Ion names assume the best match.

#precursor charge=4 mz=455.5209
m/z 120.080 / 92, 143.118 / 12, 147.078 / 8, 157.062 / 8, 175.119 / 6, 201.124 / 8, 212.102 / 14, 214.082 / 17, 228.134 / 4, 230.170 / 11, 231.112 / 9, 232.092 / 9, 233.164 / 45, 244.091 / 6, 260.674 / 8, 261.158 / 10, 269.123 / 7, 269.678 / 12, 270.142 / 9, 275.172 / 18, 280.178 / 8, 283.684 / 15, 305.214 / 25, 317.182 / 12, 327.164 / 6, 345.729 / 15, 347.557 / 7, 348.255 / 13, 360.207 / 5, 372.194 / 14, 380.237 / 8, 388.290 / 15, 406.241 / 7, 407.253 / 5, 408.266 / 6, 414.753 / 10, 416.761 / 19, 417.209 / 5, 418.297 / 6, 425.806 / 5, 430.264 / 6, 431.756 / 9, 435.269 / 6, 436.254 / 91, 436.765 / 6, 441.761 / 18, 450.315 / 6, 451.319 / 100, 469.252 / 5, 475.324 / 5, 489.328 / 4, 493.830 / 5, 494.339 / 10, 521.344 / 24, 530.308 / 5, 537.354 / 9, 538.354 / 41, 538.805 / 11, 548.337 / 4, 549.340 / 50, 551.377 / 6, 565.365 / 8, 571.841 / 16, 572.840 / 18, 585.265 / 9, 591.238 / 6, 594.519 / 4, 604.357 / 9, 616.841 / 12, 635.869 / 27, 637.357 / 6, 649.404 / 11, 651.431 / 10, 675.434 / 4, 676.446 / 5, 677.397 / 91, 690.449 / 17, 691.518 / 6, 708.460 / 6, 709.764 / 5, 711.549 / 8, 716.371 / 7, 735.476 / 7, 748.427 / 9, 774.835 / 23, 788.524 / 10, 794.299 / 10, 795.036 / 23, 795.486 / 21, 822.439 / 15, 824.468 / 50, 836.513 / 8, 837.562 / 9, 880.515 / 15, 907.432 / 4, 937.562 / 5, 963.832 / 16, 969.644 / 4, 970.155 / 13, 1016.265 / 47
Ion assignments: 451.319 -> y1 | 120.080 -> F immonium | 677.397 -> b3 | 436.254 -> b1 | 549.340 -> b2 | 824.468 -> b4 | 233.164 -> int FI-CO | 538.354 -> y2 | 635.869 -> y9++ | 305.214 -> intact tag | 521.344 -> a2 | 795.486 -> y5 | 441.761 -> y6++ | 690.449 -> y4-H2O | 214.082 -> int SSG-H2O | 571.841 -> y8++ | 345.729 -> y4-H2O++ | 269.678 -> y2++ | 649.404 -> a3 | 261.158 -> int FI | 651.431 -> y3 | 232.092 -> int SSG | 201.124 -> int IS | 260.674 -> y2-H2O++ | 708.460 -> y4 | 408.266 -> a1 | 937.562 -> b5
Peptide candidates: {"[TMTpro]-MLQFISSGLSK[TMTpro]": "99%"}
Mods: a TMTpro tag on the N-terminus and a TMTpro tag on K11
Monoisotopic mass: 1818.0570 Da
Matched intensity: 54%
From protein: Aconitate hydratase, mitochondrial (ACO2, Q99798)
Position in protein: 107-117
Termini: one end was not made by the enzyme
Order not fixed by the main ion series: none

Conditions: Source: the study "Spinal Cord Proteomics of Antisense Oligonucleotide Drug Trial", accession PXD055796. Species of origin: Homo sapiens. Recorded for this sample: run type: fraction series; material: spinal cord tissue; extract: high-pH reversed-phase peptide fraction; fraction: 55. The sample was digested using trypsin. Instrument = Orbitrap Astral; fragmentation = HCD.